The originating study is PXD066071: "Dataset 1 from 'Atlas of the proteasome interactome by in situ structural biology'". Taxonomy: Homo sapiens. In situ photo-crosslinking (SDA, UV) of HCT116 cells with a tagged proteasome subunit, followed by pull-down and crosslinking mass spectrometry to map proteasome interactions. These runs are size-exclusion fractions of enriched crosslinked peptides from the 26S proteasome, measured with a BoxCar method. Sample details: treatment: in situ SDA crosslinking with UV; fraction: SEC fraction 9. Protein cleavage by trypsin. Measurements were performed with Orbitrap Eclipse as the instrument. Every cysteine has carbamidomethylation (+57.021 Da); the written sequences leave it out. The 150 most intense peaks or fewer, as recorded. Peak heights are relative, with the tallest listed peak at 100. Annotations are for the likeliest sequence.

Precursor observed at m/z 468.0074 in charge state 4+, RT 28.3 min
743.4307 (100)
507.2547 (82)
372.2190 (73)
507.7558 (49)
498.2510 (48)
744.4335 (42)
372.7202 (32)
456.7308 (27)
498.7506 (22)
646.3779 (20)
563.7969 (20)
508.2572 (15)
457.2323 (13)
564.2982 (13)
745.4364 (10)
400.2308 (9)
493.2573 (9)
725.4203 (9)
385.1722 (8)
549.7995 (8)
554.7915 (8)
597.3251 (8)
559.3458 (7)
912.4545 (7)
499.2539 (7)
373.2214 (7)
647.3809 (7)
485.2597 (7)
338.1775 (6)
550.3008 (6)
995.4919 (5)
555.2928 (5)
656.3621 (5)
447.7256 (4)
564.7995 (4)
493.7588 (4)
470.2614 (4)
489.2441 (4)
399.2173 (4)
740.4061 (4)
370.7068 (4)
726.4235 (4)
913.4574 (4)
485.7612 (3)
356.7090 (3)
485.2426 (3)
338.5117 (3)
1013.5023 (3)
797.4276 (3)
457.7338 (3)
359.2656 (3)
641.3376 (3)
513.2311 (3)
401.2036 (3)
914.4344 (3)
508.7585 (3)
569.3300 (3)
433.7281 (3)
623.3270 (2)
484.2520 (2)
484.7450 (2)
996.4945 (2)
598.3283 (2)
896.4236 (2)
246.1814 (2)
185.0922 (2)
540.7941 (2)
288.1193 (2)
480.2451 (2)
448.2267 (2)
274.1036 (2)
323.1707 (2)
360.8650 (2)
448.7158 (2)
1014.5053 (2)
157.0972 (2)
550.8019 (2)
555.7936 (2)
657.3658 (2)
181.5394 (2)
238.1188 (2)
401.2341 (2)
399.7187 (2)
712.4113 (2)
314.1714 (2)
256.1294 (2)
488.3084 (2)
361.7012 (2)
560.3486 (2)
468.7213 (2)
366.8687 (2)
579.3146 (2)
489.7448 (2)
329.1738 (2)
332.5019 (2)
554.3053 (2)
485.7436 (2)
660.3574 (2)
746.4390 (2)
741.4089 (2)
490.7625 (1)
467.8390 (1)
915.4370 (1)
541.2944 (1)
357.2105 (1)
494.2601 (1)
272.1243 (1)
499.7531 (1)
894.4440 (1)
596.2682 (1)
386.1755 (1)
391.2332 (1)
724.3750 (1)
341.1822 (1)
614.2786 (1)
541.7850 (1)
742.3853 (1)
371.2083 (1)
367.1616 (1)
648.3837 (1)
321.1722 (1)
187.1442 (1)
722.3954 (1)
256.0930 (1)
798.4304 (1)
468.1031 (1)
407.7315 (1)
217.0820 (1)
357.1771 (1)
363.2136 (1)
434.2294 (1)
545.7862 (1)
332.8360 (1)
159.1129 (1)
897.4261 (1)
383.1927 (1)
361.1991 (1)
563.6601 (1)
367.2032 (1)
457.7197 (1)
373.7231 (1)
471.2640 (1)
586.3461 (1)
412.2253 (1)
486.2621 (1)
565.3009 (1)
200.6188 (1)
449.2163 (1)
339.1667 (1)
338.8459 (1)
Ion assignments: 246.1814: y2, 359.2656: y3, 488.3084: y4, 559.3458: y5, 646.3779: y6, 743.4307: y7, 372.2190: y7²⁺, 400.2308: b3, 200.6188: b3²⁺, 554.3053: b5, 641.3376: b6, 321.1722: b6²⁺, 740.4061: b7, 370.7068: b7²⁺, 797.4276: b8, 399.2173: b8²⁺, 912.4545: b9, 456.7308: b9²⁺, 1013.5023: b10, 507.2547: b10²⁺, 563.7969: b11²⁺, 725.4203: y7-H2O, 363.2136: y7-H2O²⁺, 623.3270: b6-H2O, 722.3954: b7-H2O, 361.7012: b7-H2O²⁺, 894.4440: b9-H2O, 447.7256: b9-H2O²⁺, 995.4919: b10-H2O, 498.2510: b10-H2O²⁺, 554.7915: b11-H2O²⁺, 712.4113: a7, 157.0972: VG internal, 185.0922: PS internal, 217.0820: DT internal, 238.1188: PSA-H2O internal, 256.0930: GDT-H2O internal, 256.1294: PSA internal, 272.1243: VGD internal, 274.1036: GDT internal, 288.1193: SAE internal, 314.1714: AEL internal, 341.1822: PGSV internal, 385.1722: PSAE internal, 401.2036: SAEL internal, 513.2311: PGSVGD internal, 597.3251: PSAELV internal, 371.2083: b7²⁺+i, 372.7202: y7²⁺+i, 373.2214: y7²⁺+2i, 373.7231: y7²⁺+3i, 386.1755: PSAE internal+i, 399.7187: b8²⁺+i, 401.2341: b3+i, 448.2267: b9-H2O²⁺+i, 457.2323: b9²⁺+i, 457.7338: b9²⁺+2i, 498.7506: b10-H2O²⁺+i, 499.2539: b10-H2O²⁺+2i, 499.7531: b10-H2O²⁺+3i, 507.7558: b10²⁺+i, 508.2572: b10²⁺+2i, 508.7585: b10²⁺+3i, 555.2928: b11-H2O²⁺+i, 555.7936: b11-H2O²⁺+2i, 560.3486: y5+i, 564.2982: b11²⁺+i, 564.7995: b11²⁺+2i, 565.3009: b11²⁺+3i, 598.3283: PSAELV internal+i, 647.3809: y6+i, 648.3837: y6+2i, 726.4235: y7-H2O+i, 741.4089: b7+i, 744.4335: y7+i, 745.4364: y7+2i, 746.4390: y7+3i, 798.4304: b8+i, 913.4574: b9+i, 996.4945: b10-H2O+i, 1014.5053: b10+i
ID: KRDPGSVGDTIPSAELVK
Conf.: firm
Elemental formula: C80H137N23O28 | Explained intensity: 84% | Bonds covered: 13 of 17 | Residues the ladder does not order: K1-D3, P4-G5, V17-K18